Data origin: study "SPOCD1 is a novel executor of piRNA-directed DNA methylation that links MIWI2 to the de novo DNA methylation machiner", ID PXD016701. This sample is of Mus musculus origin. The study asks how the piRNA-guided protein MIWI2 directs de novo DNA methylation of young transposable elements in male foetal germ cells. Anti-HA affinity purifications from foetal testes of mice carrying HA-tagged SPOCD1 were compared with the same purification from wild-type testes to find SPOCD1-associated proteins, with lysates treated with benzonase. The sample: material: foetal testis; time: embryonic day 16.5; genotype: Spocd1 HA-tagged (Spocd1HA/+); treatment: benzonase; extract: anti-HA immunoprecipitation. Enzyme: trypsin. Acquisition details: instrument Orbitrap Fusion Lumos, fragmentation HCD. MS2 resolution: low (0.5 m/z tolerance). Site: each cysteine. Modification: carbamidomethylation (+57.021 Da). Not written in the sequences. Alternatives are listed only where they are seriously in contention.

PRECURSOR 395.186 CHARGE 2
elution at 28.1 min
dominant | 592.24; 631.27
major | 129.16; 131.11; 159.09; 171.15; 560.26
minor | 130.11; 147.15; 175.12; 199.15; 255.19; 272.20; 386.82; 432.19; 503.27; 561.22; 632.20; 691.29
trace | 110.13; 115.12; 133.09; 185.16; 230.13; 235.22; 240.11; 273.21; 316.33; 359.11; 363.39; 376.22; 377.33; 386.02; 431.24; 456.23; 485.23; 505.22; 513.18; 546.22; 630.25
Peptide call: SAAGACPR
How sure: confident
Competing matches: -
Modified residues: only the fixed ones; Backbone bonds with an ion: 6 of 7; Source protein: Cell death regulator Aven (Aven, Q9D9K3); Position in protein: 226-233; Protein's organism: Mus musculus; Observed mass: 788.357 Da
Ions assigned:
mz,ion
131.11,a2+
159.09,b2+
175.12,y1+
230.13,b3+
255.19,y2-NH3+
272.20,y2+
316.33,y6++
432.19,y3+
485.23,y4-H2O+
503.27,y4+
560.26,y5+
561.22,y5+ isotope
631.27,y6+
632.20,y6+ isotope